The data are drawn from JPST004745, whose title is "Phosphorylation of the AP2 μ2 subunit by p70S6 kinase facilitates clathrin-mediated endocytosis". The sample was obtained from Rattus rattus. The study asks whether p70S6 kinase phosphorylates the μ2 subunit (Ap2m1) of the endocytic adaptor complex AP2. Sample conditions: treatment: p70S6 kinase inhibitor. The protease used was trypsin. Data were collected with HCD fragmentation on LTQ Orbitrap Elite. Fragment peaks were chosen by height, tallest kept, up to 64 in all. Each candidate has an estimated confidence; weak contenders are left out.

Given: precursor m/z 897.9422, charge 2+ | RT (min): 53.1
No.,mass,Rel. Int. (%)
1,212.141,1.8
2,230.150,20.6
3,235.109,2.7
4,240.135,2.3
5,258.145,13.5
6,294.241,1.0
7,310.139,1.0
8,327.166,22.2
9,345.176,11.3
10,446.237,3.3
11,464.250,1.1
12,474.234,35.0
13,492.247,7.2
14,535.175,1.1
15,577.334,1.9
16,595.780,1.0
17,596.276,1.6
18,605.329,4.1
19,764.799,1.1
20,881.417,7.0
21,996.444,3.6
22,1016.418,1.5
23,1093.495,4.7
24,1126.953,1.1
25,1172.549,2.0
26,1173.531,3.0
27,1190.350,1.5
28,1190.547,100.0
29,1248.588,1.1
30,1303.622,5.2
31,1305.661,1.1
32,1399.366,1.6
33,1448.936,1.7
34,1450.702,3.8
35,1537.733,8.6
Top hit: (cam)-SISFIPPDGEFELMR
Est. probability: 70%
Neutral mass: 1793.870 Da
Matched peaks: 230.150 [a2], 235.109 [internal SF], 240.135 [b2-H2O], 258.145 [b2], 310.139 [internal PPD], 327.166 [b3-H2O], 345.176 [b3], 464.250 [a4], 474.234 [b4-H2O], 492.247 [b4], 577.334 [a5], 595.780 [y10²⁺], 605.329 [b5], 881.417 [y7], 996.444 [y8], 1093.495 [y9], 1172.549 [y10-H2O], 1173.531 [y10-NH3], 1190.547 [y10], 1303.622 [y11], 1450.702 [y12], 1537.733 [y13]